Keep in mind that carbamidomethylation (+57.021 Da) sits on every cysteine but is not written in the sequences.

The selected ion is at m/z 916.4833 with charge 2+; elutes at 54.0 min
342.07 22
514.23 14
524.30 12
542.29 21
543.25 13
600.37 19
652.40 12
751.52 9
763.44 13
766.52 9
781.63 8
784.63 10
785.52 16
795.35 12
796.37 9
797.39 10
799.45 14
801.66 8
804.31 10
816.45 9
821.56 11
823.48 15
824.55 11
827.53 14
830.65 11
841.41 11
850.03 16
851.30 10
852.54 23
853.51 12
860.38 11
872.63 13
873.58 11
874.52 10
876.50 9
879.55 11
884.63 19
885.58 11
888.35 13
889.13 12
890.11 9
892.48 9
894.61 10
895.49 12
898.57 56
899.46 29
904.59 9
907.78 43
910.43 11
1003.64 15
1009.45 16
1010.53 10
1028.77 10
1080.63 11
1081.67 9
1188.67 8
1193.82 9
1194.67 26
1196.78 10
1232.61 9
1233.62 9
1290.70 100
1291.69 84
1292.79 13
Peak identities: 600.37 (y6); 763.44 (y7); 910.43 (y8); 1009.45 (y9); 1080.63 (y10); 1193.82 (y11); 1290.70 (y12); 342.07 (b3); 542.29 (b5); 823.48 (b8); 1232.61 (b11); 892.48 (y8-H2O); 524.30 (b5-H2O); 514.23 (a5); 907.78 (prec-H2O 2+); 1010.53 (y9 M+1); 1081.67 (y10 M+1); 1291.69 (y12 M+1)
Sequences that fit:
1. PEDSLPLAVFYGPLDAK - 90%
PTMs: none
Elemental formula: C86H130N18O26
Monoisotopic mass: 1830.9404 Da
Precursor mass error: +6.4 ppm
Neutral mass: 1830.952 Da

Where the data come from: The sample: run type: standard; material: synthetic tryptic peptide pool. Fragmentation: CID; instrument: Orbitrap Fusion ETD. Fragment masses are of low resolution, good to about 0.5 m/z. Material: synthetic peptides.